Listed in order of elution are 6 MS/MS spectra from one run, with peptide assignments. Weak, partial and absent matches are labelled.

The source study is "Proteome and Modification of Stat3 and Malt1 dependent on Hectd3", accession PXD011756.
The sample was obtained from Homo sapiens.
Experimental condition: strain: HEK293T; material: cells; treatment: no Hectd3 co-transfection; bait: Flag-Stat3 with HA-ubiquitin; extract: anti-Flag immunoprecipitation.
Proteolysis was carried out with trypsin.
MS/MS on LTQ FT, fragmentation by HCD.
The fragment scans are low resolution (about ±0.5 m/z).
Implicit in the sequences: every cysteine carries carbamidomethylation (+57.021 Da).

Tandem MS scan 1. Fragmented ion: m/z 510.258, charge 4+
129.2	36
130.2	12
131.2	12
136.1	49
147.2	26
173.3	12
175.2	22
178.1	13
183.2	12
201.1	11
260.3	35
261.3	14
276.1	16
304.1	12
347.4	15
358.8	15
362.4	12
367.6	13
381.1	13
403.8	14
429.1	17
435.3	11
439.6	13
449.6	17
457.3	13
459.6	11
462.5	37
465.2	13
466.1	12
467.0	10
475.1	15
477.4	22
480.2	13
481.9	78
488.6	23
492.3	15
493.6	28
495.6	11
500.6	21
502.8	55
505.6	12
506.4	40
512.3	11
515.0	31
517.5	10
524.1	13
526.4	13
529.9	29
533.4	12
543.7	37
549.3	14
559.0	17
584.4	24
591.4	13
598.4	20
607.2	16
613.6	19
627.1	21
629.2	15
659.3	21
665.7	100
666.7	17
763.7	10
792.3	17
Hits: no reliable match

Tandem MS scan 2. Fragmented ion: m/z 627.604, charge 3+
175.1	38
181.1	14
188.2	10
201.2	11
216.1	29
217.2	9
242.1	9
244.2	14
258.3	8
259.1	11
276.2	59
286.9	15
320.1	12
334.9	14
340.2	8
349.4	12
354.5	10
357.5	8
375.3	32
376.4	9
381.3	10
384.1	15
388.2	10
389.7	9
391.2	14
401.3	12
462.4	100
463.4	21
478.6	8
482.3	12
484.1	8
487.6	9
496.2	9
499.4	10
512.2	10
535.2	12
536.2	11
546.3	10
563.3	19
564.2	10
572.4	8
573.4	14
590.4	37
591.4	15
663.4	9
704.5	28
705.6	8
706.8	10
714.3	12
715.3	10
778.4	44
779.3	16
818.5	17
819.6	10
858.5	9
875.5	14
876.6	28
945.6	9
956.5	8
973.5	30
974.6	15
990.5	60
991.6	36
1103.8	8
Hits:
1) SQGDM[Oxidation]QDLN[Deamidated]GNNQSVTR (prob. 90%)
Matched peaks: 175.1 -> y1; 188.2 -> a2 or y3(2+); 216.1 -> b2; 258.3 -> y2-H2O; 276.2 -> y2; 375.3 -> y3; 376.4 -> y3 M+1; 388.2 -> b4; 462.4 -> y4; 463.4 -> y4 M+1; 535.2 -> b5; 573.4 -> y5-NH3; 590.4 -> y5; 591.4 -> y5 M+1; 663.4 -> b6; 704.5 -> y6; 705.6 -> y6 M+1; 778.4 -> b7; 779.3 -> b7 M+1; 818.5 -> y7; 819.6 -> y7 M+1; 858.5 -> y8-NH3; 875.5 -> y8; 973.5 -> y9-NH3; 974.6 -> y9-NH3 M+1; 990.5 -> y9; 991.6 -> y9 M+1

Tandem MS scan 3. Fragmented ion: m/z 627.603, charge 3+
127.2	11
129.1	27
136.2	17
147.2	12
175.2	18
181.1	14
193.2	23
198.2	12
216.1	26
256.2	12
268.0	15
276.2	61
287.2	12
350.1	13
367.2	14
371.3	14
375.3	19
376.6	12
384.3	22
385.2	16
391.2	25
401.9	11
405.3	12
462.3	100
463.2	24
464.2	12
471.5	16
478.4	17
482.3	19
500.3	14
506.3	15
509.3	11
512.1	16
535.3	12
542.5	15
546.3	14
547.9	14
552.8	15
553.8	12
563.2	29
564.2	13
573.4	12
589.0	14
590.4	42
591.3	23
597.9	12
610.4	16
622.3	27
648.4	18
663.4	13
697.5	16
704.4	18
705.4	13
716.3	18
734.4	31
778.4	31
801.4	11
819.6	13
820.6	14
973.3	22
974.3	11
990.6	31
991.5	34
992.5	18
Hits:
1) SQGDM[Oxidation]QDLN[Deamidated]GNNQSVTR (prob. 45%)
2) SQGDM[Oxidation]QDLNGNN[Deamidated]QSVTR (prob. 30%)
3) SQGDM[Oxidation]QDLNGN[Deamidated]NQSVTR (prob. 15%)
4) SQGDM[Oxidation]QDLNGNNQ[Deamidated]SVTR (prob. 5%)
Matched peaks, taking the likeliest candidate: 175.2 -> y1; 216.1 -> b2; 256.2 -> b3-NH3; 276.2 -> y2; 375.3 -> y3; 462.3 -> y4; 463.2 -> y4 M+1; 535.3 -> b5; 590.4 -> y5; 663.4 -> b6; 704.4 -> y6; 778.4 -> b7; 990.6 -> y9

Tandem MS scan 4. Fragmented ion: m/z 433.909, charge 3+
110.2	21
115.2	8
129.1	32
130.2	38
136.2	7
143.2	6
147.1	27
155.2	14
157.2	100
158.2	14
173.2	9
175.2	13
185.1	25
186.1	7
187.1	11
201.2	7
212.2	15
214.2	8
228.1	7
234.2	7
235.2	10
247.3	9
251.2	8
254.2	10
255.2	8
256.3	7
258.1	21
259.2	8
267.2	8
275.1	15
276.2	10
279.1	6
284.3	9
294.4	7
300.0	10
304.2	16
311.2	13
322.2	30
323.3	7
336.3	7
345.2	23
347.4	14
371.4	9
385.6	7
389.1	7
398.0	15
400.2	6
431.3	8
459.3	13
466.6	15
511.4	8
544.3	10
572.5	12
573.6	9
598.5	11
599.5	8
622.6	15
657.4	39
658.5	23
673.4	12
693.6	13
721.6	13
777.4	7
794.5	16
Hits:
1) RTIGSGEPGVPTK isolated at M+1 (prob. 55%)
2) RVELWREPSK (prob. 15%)
3) other (prob. 30%)
Matched peaks, taking the likeliest candidate: 129.1 -> a1 or y1-H2O; 147.1 -> y1; 173.2 -> y3(2+); 251.2 -> y5(2+); 258.1 -> b2; 300.0 -> y6(2+); 345.2 -> y3; 371.4 -> b3; 598.5 -> y6

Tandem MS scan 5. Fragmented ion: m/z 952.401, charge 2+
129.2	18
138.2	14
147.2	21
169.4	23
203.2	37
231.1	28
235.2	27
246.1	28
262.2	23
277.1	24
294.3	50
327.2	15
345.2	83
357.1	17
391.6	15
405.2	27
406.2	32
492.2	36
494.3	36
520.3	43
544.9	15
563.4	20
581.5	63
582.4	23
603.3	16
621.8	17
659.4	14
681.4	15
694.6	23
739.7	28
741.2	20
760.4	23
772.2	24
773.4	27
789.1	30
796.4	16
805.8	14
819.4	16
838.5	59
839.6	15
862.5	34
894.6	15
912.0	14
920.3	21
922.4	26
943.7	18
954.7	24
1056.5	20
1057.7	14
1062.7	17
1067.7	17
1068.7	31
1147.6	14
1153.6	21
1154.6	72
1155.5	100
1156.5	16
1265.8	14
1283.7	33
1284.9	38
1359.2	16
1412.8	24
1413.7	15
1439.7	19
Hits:
1) VMNM[Oxidation]EESNN[Deamidated]GSLSAEFK (prob. 90%)
2) VMNM[Oxidation]EESN[Deamidated]NGSLSAEFK (prob. 10%)
Matched peaks, taking the likeliest candidate: 129.2 -> y1-H2O; 147.2 -> y1; 203.2 -> a2; 231.1 -> b2; 277.1 -> y2-NH3; 294.3 -> y2; 327.2 -> b3-H2O; 345.2 -> b3; 405.2 -> y3-H2O; 406.2 -> y3-NH3; 492.2 -> b4; 494.3 -> y4; 563.4 -> y5-H2O; 581.5 -> y5; 582.4 -> y5 M+1; 603.3 -> b5-H2O; 819.4 -> b7-H2O; 838.5 -> y8; 839.6 -> y8 M+1; 943.7 -> precursor-H2O(2+); 1067.7 -> y10; 1154.6 -> y11; 1283.7 -> y12; 1412.8 -> y13; 1413.7 -> y13 M+1

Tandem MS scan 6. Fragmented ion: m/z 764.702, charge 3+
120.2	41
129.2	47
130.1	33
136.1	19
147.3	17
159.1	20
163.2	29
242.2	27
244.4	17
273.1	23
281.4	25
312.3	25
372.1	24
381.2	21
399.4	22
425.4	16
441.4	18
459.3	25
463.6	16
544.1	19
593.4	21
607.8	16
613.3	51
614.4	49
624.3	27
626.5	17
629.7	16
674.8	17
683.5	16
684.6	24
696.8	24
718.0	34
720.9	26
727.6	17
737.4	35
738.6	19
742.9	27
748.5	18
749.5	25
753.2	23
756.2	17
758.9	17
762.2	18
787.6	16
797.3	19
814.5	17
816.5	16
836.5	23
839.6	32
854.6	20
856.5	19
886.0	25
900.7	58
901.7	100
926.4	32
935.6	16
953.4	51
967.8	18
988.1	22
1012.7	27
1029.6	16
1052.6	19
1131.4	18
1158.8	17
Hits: no peptide assigned